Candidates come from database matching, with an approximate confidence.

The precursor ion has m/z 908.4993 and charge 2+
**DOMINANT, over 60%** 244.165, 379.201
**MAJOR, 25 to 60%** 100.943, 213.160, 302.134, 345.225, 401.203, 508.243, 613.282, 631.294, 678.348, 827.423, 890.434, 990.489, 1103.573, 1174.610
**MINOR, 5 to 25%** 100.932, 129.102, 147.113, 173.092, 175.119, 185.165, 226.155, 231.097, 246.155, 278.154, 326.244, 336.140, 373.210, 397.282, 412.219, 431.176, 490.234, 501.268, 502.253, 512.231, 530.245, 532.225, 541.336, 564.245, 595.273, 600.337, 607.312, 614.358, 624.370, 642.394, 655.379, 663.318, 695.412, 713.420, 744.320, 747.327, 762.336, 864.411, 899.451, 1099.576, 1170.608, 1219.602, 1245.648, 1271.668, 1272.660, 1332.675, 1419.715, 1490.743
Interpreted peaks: {"y1 +K": 147.113, "y2 +P": 244.165, "y5 +PTV": 541.336, "y6 +N": 655.379, "y8 +GD": 827.423, "y9 +Y": 990.489, "y10 +I": 1103.573, "y11 +A": 1174.610, "y12 +A": 1245.648, "y13 +S": 1332.675, "y14 +S": 1419.715, "y15 +A": 1490.743, "b2 +IV": 213.160, "b3 +L": 326.244, "b4 +A": 397.282, "b8": 713.420, "y1-H2O": 129.102, "y2-H2O": 226.155, "b7-H2O": 624.370, "b8-H2O": 695.412, "a2": 185.165, "internal NPTV": 412.219}
Top hit: IVLASSAAIYGDNPTVPK
Certainty: very high, 99%
Error: +3.4 ppm | Bonds covered: 13 of 17 | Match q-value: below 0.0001 | Source protein: NAD-dependent epimerase/dehydratase (Amuc_0029, B2UL87) | Location: 111-128 | Species: Akkermansia muciniphila | Measured neutral mass: 1814.984 Da | Order taken from the database: I1-V2, G11-D12, P14-V16

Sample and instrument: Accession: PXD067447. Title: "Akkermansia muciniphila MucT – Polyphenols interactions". Sampled organism(s): Akkermansia muciniphila ATCC BAA-835. The sample: strain: MucT (ATCC BAA-835); material: cells; medium: basal medium; treatment: vehicle control; time: 21 h. Proteins were subjected to digestion with trypsin. Fragment spectra were generated by HCD and measured on Orbitrap Exploris 480.